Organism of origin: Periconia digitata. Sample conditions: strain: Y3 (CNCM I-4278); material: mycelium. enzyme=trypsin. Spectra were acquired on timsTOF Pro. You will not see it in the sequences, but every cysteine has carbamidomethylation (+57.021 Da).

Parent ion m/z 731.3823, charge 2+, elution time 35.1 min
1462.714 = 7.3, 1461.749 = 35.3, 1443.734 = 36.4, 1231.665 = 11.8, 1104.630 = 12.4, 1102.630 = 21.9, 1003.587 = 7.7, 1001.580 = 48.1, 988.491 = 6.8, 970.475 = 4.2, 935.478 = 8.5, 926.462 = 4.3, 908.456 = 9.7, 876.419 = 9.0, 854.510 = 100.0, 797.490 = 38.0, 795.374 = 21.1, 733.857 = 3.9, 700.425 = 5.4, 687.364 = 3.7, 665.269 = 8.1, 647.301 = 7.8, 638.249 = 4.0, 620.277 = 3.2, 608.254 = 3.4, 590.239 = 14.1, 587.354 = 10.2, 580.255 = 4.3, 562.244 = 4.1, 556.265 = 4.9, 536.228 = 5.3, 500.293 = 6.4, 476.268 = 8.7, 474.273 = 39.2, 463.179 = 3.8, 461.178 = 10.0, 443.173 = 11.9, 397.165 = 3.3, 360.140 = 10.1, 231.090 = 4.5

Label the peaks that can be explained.
y4 = 474.273, y5 = 587.354, y7 = 797.490, y8 = 854.510, y9 = 1001.580, y10 = 1102.630, y11 = 1231.665, b3 = 360.140, b5 = 608.254, b6 = 665.269, b9 = 988.491, b4-H2O = 443.173, b5-H2O = 590.239, b9-H2O = 970.475, a5 = 580.255, precursor = 1461.749

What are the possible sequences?
1) TEETFGPIIPVMK (confidence 99%)